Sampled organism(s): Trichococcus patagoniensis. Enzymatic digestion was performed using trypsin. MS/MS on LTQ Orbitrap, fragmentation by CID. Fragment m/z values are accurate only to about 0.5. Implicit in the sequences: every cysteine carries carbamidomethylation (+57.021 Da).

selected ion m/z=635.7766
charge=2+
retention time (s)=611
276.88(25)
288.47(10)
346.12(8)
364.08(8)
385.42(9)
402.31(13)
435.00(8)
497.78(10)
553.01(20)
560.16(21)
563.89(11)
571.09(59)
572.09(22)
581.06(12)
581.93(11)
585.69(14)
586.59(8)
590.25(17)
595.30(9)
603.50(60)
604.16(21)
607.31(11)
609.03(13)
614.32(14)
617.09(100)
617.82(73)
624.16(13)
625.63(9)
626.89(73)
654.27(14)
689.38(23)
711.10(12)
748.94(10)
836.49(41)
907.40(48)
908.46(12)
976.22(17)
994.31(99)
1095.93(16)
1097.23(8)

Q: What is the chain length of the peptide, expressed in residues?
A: A total of 11 residues.

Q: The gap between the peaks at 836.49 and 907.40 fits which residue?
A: The spacing comes out at 70.91. That corresponds to alanine (A), residue mass 71.04.

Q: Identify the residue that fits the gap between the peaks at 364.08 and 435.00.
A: Taking the difference yields 70.92, in agreement with alanine (A), residue mass 71.04.

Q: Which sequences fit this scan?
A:
- M[+15.9949]ESAM[+15.9949]EGTNIR [very high]

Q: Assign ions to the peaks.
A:
mz,ion
402.31,y3
560.16,y5
689.38,y6
836.49,y7
907.40,y8
994.31,y9
497.78,y9++
276.88,b2
364.08,b3
435.00,b4
711.10,b6
346.12,b3-H2O
626.89,precursor-H2O++
908.46,y8 isotope

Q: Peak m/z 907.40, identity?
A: The peak at m/z 907.40 belongs to y8, i.e. the last 8 residues (AMEGTNIR), charge 1+.

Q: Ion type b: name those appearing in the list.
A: b2, b3, b4 and b6.

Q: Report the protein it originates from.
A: NADP-dependent 3-hydroxy acid dehydrogenase YdfG (C8U37_11238, A0A2T5IIW0), residues 170 to 180.

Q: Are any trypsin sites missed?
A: None.